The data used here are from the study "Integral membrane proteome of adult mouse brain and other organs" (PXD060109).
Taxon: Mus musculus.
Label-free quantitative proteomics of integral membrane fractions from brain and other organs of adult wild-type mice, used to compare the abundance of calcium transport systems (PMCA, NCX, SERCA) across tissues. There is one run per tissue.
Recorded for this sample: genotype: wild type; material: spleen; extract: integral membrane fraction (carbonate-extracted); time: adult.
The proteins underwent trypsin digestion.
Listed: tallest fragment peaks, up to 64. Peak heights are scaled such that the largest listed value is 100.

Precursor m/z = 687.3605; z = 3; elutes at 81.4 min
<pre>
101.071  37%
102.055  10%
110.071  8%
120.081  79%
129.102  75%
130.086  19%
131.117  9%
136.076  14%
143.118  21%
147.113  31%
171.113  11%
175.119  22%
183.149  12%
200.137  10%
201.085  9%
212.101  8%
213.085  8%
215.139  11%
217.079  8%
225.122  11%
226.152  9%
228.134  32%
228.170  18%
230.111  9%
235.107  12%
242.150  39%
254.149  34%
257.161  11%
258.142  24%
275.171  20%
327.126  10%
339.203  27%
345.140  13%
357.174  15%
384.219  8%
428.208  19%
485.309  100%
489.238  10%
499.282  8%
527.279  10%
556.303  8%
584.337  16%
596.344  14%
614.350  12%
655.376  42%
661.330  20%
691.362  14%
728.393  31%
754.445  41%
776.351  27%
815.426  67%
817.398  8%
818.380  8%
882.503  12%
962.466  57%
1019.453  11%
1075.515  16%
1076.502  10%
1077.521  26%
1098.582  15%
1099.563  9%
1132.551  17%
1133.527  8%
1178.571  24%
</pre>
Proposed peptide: VKNLEAVQTDFSNEPLQK (0.99)
PTMs: none | Mass error: +0.5 ppm | Bonds covered: 13 of 17 | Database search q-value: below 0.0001 | Source protein: Guanine nucleotide-exchange factor SEC12 (Preb, Q9WUQ2) | Residues: 141-158 | Neutral mass: 2059.060 Da | Residues whose order the peaks leave open: V1-K2, N3-E5, P15-L16
Assignments: 485.309 is y4; 120.081 is imm F; 129.102 is y1-H2O; 815.426 is y7; 655.376 is b6; 754.445 is b7; 242.150 is LQ internal; 101.071 is imm Q; 228.134 is NL internal; 147.113 is y1; 728.393 is y6; 339.203 is PLQ internal; 1077.521 is y9; 1178.571 is y10; 258.142 is y2-NH3; 143.118 is AV-CO internal; 275.171 is y2; 130.086 is y1-NH3; 228.170 is b2; 584.337 is b5; 1098.582 is b10; 357.174 is NLE internal; 596.344 is y5-H2O; 345.140 is QTD internal; 614.350 is y5; 235.107 is FS internal; 882.503 is b8; 257.161 is y2-H2O; 171.113 is AV internal; 102.055 is imm E; 230.111 is QT internal; 212.101 is QT-H2O internal